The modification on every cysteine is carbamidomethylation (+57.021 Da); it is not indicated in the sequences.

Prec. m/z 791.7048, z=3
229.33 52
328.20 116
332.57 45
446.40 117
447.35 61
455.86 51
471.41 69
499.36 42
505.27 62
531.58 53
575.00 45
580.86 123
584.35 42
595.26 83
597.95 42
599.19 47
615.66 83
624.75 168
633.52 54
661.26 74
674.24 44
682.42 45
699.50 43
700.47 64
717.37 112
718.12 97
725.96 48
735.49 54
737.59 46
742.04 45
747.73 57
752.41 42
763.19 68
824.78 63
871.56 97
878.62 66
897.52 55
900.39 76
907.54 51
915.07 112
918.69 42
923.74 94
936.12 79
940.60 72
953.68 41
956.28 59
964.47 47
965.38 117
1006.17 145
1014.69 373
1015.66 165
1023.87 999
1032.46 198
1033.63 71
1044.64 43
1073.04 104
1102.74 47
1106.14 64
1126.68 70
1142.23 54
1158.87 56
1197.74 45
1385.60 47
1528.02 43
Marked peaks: 446.40 = y(4)+; 918.69 = y(9)+; 1032.46 = y(11)+ +GG; 580.86 = y(12)++ +Q; 624.75 = y(13)++ +S; 674.24 = y(14)++ +V; 717.37 = y(15)++ +S; 1023.87 = y(22)++; 1073.04 = y(23)++ +V; 229.33 = b(2)+ +NN; 328.20 = b(3)+ +V; 940.60 = b(10)+; 1126.68 = b(12)+ +SV; 871.56 = b(19)++; 915.07 = b(20)++ +S; 964.47 = b(21)++ +V; 1014.69 = y(22)-H2O++ or y(11)-H2O+; 1033.63 = y(11)+ isotope
Peptide candidates:
1) NNVPTGGSNVSVSQGGN(deam)GNSVGQNK [moderate, 65%]
2) NNVPTGGSNVSVSQGGNGN(deam)SVGQNK [very low, 20%]
3) none of these [very low, 15%]
The peaks do not settle the modification site.
Source protein: Ataxin-2 homolog (Atx2, Q8SWR8) | Residues: 419-443 | Organism: Drosophila melanogaster | Precursor neutral mass: 2372.093 Da

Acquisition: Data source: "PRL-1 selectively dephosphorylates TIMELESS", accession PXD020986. Sample source (organism): Drosophila melanogaster. Experimental condition: strain: S2; material: cells, immunoprecipitated gel band. Digest: trypsin. Tandem mass spectra were obtained on LTQ Orbitrap Elite by means of CID fragmentation. Fragment m/z values are accurate only to about 0.5.